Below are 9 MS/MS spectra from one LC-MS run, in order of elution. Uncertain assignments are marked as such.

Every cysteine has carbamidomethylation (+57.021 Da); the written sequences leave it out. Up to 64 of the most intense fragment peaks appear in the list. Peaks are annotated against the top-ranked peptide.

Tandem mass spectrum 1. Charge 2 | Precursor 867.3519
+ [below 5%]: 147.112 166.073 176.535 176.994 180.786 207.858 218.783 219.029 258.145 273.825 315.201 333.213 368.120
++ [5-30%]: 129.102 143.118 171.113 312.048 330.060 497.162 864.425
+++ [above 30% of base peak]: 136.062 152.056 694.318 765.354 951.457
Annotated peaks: 129.102 y1-18; 143.118 a2; 147.112 y1; 171.113 b2; 258.145 b3; 315.201 y3-18; 333.213 y3; 368.120 internal-ISS[Phospho]; 694.318 y6; 765.354 y7; 864.425 y8; 951.457 y9
Plausible peptides:
  GISS[Phospho]DNESVASCNSVK | probable, 90%
  GIS[Phospho]SDNESVASCNSVK | outside chance, 5%
These differ only in where the modification sits.
Elemental formula: C64H109N20O32PS
Precursor neutral mass: 1732.689 Da

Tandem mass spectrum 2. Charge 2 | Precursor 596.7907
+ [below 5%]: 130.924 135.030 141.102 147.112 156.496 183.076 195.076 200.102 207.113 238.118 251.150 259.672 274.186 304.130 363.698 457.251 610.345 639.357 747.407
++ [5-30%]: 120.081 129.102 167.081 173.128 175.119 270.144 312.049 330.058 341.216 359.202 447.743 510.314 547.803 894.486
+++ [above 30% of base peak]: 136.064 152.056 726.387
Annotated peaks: 173.128 a2; 175.119 y1; 270.144 b3-98; 274.186 y2; 363.698 y6^2; 447.743 y8-98^2; 510.314 y4; 547.803 precursor-98^2; 639.357 y5; 726.387 y6
Plausible peptides:
  SIS[Phospho]VSEHVVR | secure, 98%
Elemental formula: C47H82N15O19P
Precursor neutral mass: 1191.567 Da

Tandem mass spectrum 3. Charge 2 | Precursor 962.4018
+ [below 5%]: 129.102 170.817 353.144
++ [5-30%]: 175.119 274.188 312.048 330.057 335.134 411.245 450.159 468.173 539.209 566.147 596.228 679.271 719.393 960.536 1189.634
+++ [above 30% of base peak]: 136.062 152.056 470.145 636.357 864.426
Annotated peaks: 175.119 y1; 274.188 y2; 353.144 b4-98; 411.245 y3; 468.173 b5-98; 539.209 b6-98; 566.147 b5; 596.228 b7-98; 636.357 y5; 719.393 y6-98; 960.536 y9-98; 1189.634 y12-98
Plausible peptides:
  [Gln->pyro-Glu]-QAST[Phospho]DAGTAGALT[Phospho]PQHVR | uncertain, 50%
  [Gln->pyro-Glu]-QAS[Phospho]TDAGTAGALT[Phospho]PQHVR | uncertain, 45%
These differ only in where the modification sits.
Precursor neutral mass: 1922.789 Da

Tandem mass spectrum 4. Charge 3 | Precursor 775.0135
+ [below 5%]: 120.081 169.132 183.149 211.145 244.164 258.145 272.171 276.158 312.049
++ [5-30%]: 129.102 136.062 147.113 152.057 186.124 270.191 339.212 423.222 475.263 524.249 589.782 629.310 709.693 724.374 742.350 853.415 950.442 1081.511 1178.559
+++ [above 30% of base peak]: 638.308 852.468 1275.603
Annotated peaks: 120.081 imm. F; 129.102 y1-18; 147.113 y1; 183.149 internal-PL-28; 186.124 internal-GK; 211.145 internal-PL; 258.145 y2-18; 270.191 b2; 276.158 y2; 339.212 b3-98; 423.222 y3; 524.249 b10-98^2; 589.782 y10^2; 629.310 b12-98^2; 638.308 y11^2; 742.350 precursor-98^3; 950.442 b9-98; 1081.511 y9; 1178.559 y10; 1275.603 y11
Plausible peptides:
  RLS[Phospho]S[Phospho]ASTGKPPLSVEDDFEK | outside chance, 35%
  RLS[Phospho]SAS[Phospho]TGKPPLSVEDDFEK | outside chance, 25%
  RLS[Phospho]SAST[Phospho]GKPPLSVEDDFEK | outside chance, 15%
  RLSS[Phospho]AS[Phospho]TGKPPLSVEDDFEK | outside chance, 10%
  something unlisted | outside chance, 15%
These differ only in where the modification sits.
Precursor neutral mass: 2322.019 Da

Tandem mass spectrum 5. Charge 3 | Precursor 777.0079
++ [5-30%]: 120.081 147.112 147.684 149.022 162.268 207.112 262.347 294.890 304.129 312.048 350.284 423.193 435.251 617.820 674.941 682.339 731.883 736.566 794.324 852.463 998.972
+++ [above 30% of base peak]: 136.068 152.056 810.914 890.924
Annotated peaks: 120.081 imm. F; 207.112 a2; 304.129 b3-98; 435.251 y7^2; 617.820 y10^2; 682.339 y11^2; 731.883 y12^2; 810.914 y14^2; 852.463 y7-17; 890.924 y15^2; 998.972 y17-98^2
Plausible peptides:
  AYS[Phospho]FCGTVEYMAPEVVNRR | probable, 90%
Elemental formula: C98H150N27O33PS2
Precursor neutral mass: 2328.002 Da

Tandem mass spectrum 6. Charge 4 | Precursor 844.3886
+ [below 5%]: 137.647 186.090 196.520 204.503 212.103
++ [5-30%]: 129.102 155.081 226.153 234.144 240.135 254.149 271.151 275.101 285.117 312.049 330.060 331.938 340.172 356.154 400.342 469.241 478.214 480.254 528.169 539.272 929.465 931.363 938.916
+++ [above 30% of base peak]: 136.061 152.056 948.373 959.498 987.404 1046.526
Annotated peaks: 129.102 y1-18; 155.081 internal-PG; 212.103 internal-PN; 234.144 y2; 254.149 internal-PGV; 271.151 b2; 340.172 b3-98; 478.214 y4; 480.254 y9^2; 931.363 b15^2; 938.916 b16-98^2; 948.373 b8-98; 959.498 y9; 1046.526 y10
Plausible peptides:
  RNS[Phospho]PMAQT[Phospho]PPCHLPNIPGVTSPGTLIEDSK | probable, 90%
Elemental formula: C137H226N40O51P2S2
Precursor neutral mass: 3373.525 Da

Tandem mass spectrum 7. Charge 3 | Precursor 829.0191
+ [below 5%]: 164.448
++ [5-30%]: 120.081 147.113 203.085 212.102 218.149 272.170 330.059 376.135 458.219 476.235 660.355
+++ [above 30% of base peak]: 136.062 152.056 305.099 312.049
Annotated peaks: 147.113 y1; 218.149 y2; 305.099 b2; 376.135 b3; 458.219 y4-18; 476.235 y4; 660.355 y6
Plausible peptides:
  [Acetyl]-MMATPNQTACNAES[Phospho]PVALEEAK | favoured, 75%
  [Acetyl]-MMAT[Phospho]PNQTACNAESPVALEEAK | outside chance, 10%
  something unlisted | outside chance, 15%
These differ only in where the modification sits.
Precursor neutral mass: 2484.035 Da

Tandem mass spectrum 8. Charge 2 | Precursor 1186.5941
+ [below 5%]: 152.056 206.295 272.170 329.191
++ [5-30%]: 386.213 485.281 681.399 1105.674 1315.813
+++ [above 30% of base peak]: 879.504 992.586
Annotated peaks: 272.170 y2; 329.191 y3; 386.213 y4; 485.281 y5; 681.399 y7; 879.504 y9; 992.586 y10; 1105.674 y11; 1315.813 y13
Plausible peptides:
  ASLDSAGGSGSS[Phospho]PILLPTPVVGGPR | uncertain, 50%
  ASLDSAGGS[Phospho]GSSPILLPTPVVGGPR | outside chance, 10%
  ASLDS[Phospho]AGGSGSSPILLPTPVVGGPR | outside chance, 10%
  ASLDSAGGSGS[Phospho]SPILLPTPVVGGPR | outside chance, 10%
  something unlisted | outside chance, 20%
These differ only in where the modification sits.
Precursor neutral mass: 2371.174 Da

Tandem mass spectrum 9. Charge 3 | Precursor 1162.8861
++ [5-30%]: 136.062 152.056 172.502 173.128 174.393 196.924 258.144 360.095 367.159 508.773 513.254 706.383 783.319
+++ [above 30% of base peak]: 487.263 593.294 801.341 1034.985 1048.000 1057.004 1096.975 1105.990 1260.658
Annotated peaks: 173.128 a2; 258.144 b3; 508.773 y9^2; 593.294 y5; 706.383 y6; 1260.658 y11
Plausible peptides:
  SLGSVS[Phospho]PSSSGFSSPHSGSTISIPFPNVLPDFSK | outside chance, 15%
  SLGSVSPSSSGFSS[Phospho]PHSGSTISIPFPNVLPDFSK | outside chance, 15%
  something unlisted | favoured, 70%
These differ only in where the modification sits.
Precursor neutral mass: 3485.636 Da

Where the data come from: Species of origin: Homo sapiens. Conditions of this sample: material: cancer cell line. The peptides come from proteins digested with trypsin. Instrument: Q Exactive Plus.